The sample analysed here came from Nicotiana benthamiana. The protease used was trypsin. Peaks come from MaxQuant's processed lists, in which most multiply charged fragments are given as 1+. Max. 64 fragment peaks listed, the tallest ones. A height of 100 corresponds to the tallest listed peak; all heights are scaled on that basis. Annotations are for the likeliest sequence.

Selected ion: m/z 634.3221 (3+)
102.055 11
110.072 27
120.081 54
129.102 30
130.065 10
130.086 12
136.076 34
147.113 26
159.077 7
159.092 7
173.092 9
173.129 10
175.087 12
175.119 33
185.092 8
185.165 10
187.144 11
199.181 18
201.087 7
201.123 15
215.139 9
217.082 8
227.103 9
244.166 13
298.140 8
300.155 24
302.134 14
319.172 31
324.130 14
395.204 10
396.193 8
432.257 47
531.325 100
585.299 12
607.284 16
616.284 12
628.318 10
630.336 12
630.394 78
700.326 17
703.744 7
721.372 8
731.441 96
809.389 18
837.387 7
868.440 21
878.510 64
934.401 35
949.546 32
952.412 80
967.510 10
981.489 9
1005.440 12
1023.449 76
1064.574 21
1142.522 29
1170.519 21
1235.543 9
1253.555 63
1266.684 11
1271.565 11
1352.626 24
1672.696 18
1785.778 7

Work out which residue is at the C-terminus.
Arginine, R.

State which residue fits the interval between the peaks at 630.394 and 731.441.
The gap is 101.047, which matches threonine (T), residue mass 101.048.

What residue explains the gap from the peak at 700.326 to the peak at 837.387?
Spacing 137.061 -> histidine (H), residue mass 137.059.

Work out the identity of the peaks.
175.12 is y1, 319.17 is y3, 432.26 is y4, 531.33 is y5, 630.39 is y6, 731.44 is y7, 878.51 is y8, 949.55 is y9, 1064.57 is y10, 201.09 is b2, 585.30 is b5, 700.33 is b6, 837.39 is b7, 952.41 is b8, 1023.45 is b9, 1170.52 is b10, 1271.57 is b11, 934.40 is b8-18, 1005.44 is b9-18, 1253.56 is b11-18, 1352.63 is b12-18, 102.06 is a1, 173.09 is a2, 809.39 is a7, 1142.52 is a10, 628.32 is parent-18^3, 173.13 is TV-28 internal, 201.12 is TV internal, 324.13 is HDA internal, 110.07 is H immonium, 120.08 is F immonium

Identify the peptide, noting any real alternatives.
{"EALRDDHDAFTVVIGSR": 0.99}

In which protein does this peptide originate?
ABC transporter F family member 4-like (LOC104223746, A0A1U7W0J8, Nicotiana sylvestris), residues 134 to 150; the same sequence is also encoded elsewhere (other genes: 1).